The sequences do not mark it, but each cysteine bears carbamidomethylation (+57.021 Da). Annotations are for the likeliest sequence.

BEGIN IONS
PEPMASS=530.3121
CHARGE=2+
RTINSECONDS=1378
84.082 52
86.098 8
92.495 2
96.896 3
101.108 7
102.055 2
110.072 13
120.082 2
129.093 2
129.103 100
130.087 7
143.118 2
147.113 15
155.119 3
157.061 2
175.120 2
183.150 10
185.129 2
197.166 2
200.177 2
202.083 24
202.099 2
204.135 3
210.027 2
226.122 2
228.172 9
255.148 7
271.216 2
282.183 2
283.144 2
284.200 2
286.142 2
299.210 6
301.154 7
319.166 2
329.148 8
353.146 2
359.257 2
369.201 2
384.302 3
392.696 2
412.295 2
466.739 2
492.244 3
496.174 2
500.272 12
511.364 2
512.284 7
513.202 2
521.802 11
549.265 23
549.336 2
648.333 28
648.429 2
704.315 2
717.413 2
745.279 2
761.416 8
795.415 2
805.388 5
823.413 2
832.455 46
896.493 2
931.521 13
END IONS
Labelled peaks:
ion	m/z
y1	147.113
y2	204.135
y6	492.244
y7	549.265
y8	648.333
y9	761.416
y10	832.455
y11	931.521
b2	228.172
b3	299.210
b4	412.295
b5	511.364
y1-H2O	129.103
y1-NH3	130.087
b3-NH3	282.183
b11-NH3	896.493
a1	101.108
a2	200.177
a3	271.216
prec-NH3^2+	521.802
int. GGS	202.083
int. VAI	284.200
int. VGGS	301.154
Imm-K-NH3	84.082
Imm-L/I	86.098
Candidates, best first: {"KVAIVGGSGSGK": 0.99}
Error: +1.2 ppm | Intensity explained: 75% | Bonds covered: 8 of 11 | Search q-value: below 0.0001 | From protein: Iron-sulfur clusters transporter ABCB7, mitochondrial (Abcb7, Q61102) | Location: 500-511 | Measured neutral mass: 1058.610 Da

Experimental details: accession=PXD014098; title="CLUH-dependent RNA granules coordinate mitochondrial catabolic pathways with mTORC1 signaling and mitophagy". Sample species: Mus musculus. The sample: material: primary hepatocytes; genotype: liver-specific Cluh knockout. Proteolysis was carried out with trypsin. Fragmentation: HCD; instrument: Q Exactive.